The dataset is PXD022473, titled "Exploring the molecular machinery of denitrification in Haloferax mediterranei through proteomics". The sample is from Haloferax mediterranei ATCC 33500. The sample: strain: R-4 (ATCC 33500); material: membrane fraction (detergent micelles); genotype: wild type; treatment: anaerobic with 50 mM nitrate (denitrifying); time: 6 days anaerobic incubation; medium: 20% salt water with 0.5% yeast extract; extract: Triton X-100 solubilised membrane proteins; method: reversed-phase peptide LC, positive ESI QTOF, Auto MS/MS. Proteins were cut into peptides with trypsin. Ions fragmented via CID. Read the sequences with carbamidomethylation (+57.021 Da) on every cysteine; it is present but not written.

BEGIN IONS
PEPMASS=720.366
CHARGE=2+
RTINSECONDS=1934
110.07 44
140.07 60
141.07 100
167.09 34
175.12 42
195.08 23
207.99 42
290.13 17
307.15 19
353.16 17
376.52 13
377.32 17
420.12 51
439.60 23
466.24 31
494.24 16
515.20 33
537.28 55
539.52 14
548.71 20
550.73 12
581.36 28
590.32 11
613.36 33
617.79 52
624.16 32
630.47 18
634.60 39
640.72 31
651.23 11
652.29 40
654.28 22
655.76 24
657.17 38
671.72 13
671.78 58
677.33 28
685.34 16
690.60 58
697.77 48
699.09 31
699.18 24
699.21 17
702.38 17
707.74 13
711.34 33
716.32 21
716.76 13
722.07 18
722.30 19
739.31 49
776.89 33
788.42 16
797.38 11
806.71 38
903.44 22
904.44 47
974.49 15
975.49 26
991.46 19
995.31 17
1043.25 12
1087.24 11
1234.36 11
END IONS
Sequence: ASGHLANSVLEAN[Deamidated]R
Probability: 35%
Alternative assignments: ASGHLAN[Deamidated]SVLEANR 15%; another sequence or form 50%
The peaks do not settle the modification site.
Fragment matches for the first candidate:
* 110.07 = imm H
* 175.12 = y1
* 353.16 = b4
* 466.24 = b5
* 537.28 = b6
* 702.38 = y6
* 903.44 = y8
* 974.49 = y9